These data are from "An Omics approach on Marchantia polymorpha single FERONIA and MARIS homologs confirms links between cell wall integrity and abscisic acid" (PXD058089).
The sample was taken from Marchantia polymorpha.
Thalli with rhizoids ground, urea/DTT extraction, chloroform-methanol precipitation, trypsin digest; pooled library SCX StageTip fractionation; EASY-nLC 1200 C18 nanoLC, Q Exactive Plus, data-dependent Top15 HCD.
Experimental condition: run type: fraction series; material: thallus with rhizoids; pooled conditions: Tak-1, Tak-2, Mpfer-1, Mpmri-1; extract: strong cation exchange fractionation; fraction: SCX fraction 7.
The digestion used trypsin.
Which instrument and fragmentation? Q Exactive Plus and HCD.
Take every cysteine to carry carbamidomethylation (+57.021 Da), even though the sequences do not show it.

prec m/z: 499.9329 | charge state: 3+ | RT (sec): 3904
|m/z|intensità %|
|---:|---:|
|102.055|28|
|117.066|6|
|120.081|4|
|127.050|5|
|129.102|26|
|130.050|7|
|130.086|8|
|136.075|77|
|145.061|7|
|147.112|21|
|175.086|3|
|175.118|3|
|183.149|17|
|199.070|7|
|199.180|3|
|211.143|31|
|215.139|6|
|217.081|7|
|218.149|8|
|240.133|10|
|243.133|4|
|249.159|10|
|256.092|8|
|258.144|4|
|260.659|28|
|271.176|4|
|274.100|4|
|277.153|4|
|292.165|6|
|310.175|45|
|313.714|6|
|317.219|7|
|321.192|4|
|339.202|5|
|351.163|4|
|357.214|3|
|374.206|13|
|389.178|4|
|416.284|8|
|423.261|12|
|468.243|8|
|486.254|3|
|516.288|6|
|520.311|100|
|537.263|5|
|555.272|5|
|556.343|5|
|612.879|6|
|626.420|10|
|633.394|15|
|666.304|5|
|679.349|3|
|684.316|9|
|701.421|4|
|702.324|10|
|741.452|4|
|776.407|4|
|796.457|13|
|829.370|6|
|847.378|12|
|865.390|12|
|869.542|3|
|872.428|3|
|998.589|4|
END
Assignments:
mz,ion
147.11,y1 +K
310.18,y2 +Y
423.26,y3 +L
520.31,y4 +P
260.66,y4^2+
633.39,y5 +L
796.46,y6 +Y
258.14,b2 +EK
357.21,b3 +V
486.25,b4 +E
702.32,b6 +SE
865.39,b7 +Y
129.10,y1-H2O
130.09,y1-NH3
292.17,y2-H2O
240.13,b2-H2O
339.20,b3-H2O
468.24,b4-H2O
555.27,b5-H2O
684.32,b6-H2O
847.38,b7-H2O
102.06,a1
183.15,internal LP-CO
199.07,internal ES-H2O
211.14,internal LP
217.08,internal ES
249.16,internal YL-CO
277.15,internal YL
374.21,internal YLP
136.08,immonium Y
Best match: EKVESEYLPLYK
P(correct): 0.99
Modifications: none
Error: +0.4 ppm
Explained intensity: 76%
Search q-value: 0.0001
Measured neutral mass: 1496.777 Da
Order taken from the database: E1-K2, S5-E6